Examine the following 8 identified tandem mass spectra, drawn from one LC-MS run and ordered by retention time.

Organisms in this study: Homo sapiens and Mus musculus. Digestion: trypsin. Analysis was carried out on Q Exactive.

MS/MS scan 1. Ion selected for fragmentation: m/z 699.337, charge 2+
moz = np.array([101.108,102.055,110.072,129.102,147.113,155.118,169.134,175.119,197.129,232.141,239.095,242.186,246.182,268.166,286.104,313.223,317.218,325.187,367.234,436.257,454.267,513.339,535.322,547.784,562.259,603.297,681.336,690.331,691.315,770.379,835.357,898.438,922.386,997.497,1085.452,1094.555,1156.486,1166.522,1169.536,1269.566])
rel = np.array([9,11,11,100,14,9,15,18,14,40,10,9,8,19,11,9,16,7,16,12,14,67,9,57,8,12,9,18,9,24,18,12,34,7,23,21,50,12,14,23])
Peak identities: y(1) +R 175.119, y(2) +G 232.141, y(6) 562.259, y(9) +GSE 835.357, y(10) +S 922.386, y(11) +Y 1085.452, y(12) +A 1156.486, y(13) +L 1269.566, b(2) +KL 242.186, b(3) +A 313.223, b(12) 1166.522, a(1) 101.108, p-H2O++ 690.331, Imm-E 102.055
Proposed sequence: KLAYSGSESGADGR 0.99
Chemical formula: C57H92N18O23; Order taken from the database: G6-E8, S9-D12

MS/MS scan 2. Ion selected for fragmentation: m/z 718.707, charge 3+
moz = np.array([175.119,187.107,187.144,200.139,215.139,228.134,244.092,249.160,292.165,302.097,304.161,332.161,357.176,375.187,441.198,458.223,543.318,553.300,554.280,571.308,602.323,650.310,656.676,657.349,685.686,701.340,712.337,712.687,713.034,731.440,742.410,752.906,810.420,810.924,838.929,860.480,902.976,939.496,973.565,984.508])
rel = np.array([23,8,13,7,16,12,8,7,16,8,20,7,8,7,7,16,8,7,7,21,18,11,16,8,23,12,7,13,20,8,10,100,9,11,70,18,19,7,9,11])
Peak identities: y(1) +R 175.119, y(2) +E 304.161, y(12)++ 752.906, y(13)++ +D 810.420, y(14)++ +G 838.929, y(15)++ +K 902.976, y(15)+++ 602.323, y(16)++ +Y 984.508, y(16)+++ 656.676, y(17)+++ +S 685.686, b(2) +VS 187.107, b(6) 650.310, b(3)-H2O 332.161, p-NH3+++ 713.034, internal-VQ-CO 200.139, internal-VQ 228.134, internal-YK 292.165, y(13)++ isotope 810.924
Proposed sequence: VSYKGDPIVQHRPMLEER 0.90
Chemical formula: C94H152N28O28S; Order taken from the database: P7-E16

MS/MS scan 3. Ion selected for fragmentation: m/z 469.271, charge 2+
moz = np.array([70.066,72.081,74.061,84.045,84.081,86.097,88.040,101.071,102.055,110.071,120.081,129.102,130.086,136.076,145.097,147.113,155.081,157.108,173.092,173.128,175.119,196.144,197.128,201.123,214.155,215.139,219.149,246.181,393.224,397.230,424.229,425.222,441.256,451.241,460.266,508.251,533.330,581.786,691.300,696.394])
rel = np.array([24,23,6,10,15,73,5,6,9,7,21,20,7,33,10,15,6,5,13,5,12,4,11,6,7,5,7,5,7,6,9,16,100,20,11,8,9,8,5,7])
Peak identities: y(1) +K 147.113, y(2) +V 246.181, y(5) +SSL 533.330, y(6) +Y 696.394, y(1)-H2O 129.102, y(1)-NH3 130.086, y(4)-NH3++ 215.139, a(1) 101.071, a(2) 214.155, p-H2O++ 460.266, Imm-V 72.081, Imm-Q-NH3 84.045, Imm-K-NH3 84.081, Imm-L/I 86.097, Imm-Y 136.076
Proposed sequence: QLYSSLVK 0.99
Chemical formula: C43H72N10O13; Order taken from the database: Q1-L2, S4-L6

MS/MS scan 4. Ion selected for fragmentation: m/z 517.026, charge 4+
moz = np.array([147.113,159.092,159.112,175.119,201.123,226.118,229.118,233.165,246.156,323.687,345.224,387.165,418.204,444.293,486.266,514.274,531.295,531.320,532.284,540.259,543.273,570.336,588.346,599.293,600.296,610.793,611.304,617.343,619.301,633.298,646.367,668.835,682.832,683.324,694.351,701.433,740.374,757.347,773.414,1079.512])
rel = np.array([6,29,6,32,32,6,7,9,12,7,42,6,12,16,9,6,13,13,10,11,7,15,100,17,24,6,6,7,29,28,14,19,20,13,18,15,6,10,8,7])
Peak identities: y(1) +R 175.119, y(2) +A 246.156, y(3) +V 345.224, y(4) +V 444.293, y(5) +S 531.320, y(6) +G 588.346, y(7) +I 701.433, b(2) +DI 229.118, b(9) 1079.512, b(9)++ 540.259, b(10)++ +W 633.298, b(11)++ +V 682.832, y(6)-H2O 570.336, a(2) 201.123, internal-EAW 387.165, Imm-W 159.092
Proposed sequence: DIQQHKEEAWVIGSVVAR 0.99
Chemical formula: C91H145N27O28; Order taken from the database: D1-I2, Q3-A9

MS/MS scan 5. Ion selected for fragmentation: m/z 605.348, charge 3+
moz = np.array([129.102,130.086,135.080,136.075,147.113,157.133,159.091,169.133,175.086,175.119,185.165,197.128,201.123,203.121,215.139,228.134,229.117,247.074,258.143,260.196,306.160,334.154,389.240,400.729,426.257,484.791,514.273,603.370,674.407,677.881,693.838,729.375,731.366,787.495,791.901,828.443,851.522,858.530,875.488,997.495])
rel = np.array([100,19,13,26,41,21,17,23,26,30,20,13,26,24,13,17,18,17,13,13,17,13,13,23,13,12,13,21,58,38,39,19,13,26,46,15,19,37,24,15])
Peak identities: y(1) +K 147.113, y(3) +IE 389.240, y(5) +TL 603.370, y(6) +A 674.407, y(7) +I 787.495, y(8) +A 858.530, b(6) 729.375, b(7) +V 828.443, b(9)++ +QA 514.273, y(1)-H2O 129.102, y(1)-NH3 130.086, y(2)-H2O 258.143, y(9)-H2O++ 484.791
Proposed sequence: VKKEDEVQAIATLIEK 0.99
Chemical formula: C80H140N20O27; Order taken from the database: V1-E6, T12-L13, I14-E15

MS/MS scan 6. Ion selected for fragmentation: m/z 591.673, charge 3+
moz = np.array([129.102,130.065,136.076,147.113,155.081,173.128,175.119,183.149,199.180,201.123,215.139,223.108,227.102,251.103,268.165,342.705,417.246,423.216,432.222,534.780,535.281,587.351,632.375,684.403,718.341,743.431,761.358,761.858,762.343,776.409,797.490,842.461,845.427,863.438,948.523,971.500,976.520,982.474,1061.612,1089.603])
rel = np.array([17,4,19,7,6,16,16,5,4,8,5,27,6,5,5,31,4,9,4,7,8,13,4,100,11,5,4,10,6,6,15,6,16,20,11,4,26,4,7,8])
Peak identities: y(1) +R 175.119, y(3) +LE 417.246, y(5) +GI 587.351, y(6) +P 684.403, y(6)++ 342.705, y(7) +I 797.490, b(7) 776.409, b(8) +S 863.438, b(8)++ 432.222, b(9) +I 976.520, b(10) +I 1089.603, b(8)-H2O 845.427, b(8)-H2O++ 423.216, a(9) 948.523, a(10) 1061.612, internal-PG 155.081, internal-VT-CO 173.128, internal-VT 201.123, internal-IPG 268.165, Imm-Y 136.076
Proposed sequence: GYRVTAQSIIPGILER 0.90
Chemical formula: C79H133N23O23; Order taken from the database: G1-Q7, G12-I13, L14-E15

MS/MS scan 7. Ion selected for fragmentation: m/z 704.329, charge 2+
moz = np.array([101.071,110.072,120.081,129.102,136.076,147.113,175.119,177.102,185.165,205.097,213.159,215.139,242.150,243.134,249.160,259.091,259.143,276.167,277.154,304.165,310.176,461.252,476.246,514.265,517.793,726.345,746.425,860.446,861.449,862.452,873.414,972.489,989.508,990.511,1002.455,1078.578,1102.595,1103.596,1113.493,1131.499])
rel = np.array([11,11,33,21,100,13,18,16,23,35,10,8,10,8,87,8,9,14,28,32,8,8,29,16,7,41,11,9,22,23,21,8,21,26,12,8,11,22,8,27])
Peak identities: y(1) +K 147.113, y(2) +Y 310.176, y(4) +GF 514.265, y(6) +PD 726.345, y(7) +F 873.414, y(8) +E 1002.455, y(9) +E 1131.499, b(2) +YL 277.154, y(1)-H2O 129.102, y(9)-H2O 1113.493, b(2)-H2O 259.143, a(2) 249.160, internal-GF-CO 177.102, internal-GF 205.097, internal-LE-CO 215.139, internal-LE 243.134, internal-EE 259.091, Imm-F 120.081, Imm-Y 136.076
Proposed sequence: YLEEFPDGFYK 0.99
Chemical formula: C69H90N12O20; Order taken from the database: Y1-L2, P6-D7, G8-F9

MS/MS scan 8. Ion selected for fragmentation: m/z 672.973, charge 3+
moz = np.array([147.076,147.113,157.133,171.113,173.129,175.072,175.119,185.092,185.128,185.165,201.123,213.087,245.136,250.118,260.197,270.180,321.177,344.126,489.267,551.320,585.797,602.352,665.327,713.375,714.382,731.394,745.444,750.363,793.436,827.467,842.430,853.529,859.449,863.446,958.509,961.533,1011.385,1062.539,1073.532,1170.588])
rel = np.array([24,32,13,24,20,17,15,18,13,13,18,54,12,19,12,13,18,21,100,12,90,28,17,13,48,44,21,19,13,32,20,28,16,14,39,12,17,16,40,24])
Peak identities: y(1) +K 147.113, y(3) +SS 321.177, y(5) +PA 489.267, y(5)++ 245.136, y(6) +L 602.352, y(7) +E 731.394, y(8) +Q 859.449, b(10) 1011.385, y(7)-H2O 713.375, y(8)-NH3 842.430
Proposed sequence: SGSLDDSFSDFQELPASSK 0.90
Chemical formula: C86H129N21O35; Order taken from the database: S1-D10, P15-A16